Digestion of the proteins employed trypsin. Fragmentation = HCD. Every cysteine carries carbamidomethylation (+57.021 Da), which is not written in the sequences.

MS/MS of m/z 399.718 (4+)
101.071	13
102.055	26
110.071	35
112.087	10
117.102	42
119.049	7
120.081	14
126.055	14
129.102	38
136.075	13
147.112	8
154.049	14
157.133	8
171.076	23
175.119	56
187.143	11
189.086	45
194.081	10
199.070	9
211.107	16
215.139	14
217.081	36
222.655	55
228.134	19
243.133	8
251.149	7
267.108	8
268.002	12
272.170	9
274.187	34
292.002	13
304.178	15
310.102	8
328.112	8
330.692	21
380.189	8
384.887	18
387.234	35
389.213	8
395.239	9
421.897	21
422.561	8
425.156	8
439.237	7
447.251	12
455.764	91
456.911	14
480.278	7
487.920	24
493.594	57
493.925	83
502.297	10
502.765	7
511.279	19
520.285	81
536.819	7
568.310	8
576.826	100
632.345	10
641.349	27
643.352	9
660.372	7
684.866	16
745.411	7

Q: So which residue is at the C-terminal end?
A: R, arginine.

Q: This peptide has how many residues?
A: 13 residues long.

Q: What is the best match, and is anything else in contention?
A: VQSELEHLSELRR
ID confidence: near certain

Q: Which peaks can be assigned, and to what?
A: 101.071 immonium Q; 102.055 immonium E; 110.071 immonium H; 112.087 immonium R-NH3; 175.119 y1; 189.086 int SE-CO; 199.070 int SE-H2O; 211.107 b2-NH3; 215.139 int EL-CO; 217.081 int SE; 222.655 y3²⁺; 228.134 b2; 243.133 int EL; 251.149 int HL; 267.108 int EH; 304.178 y7³⁺; 330.692 y5²⁺; 380.189 int LEH; 384.887 y9³⁺; 387.234 y6²⁺; 447.251 y7-NH3²⁺; 455.764 y7²⁺; 456.911 y11³⁺; 511.279 y8-H2O²⁺; 520.285 y8²⁺; 568.310 y9-NH3²⁺; 576.826 y9²⁺; 632.345 y10-H2O²⁺; 641.349 y10²⁺; 643.352 y5-NH3; 660.372 y5; 684.866 y11²⁺

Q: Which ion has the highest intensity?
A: What appears at m/z 576.826 is y9²⁺, namely the last 9 residues (LEHLSELRR), charge 2+.

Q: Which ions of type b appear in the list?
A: b2.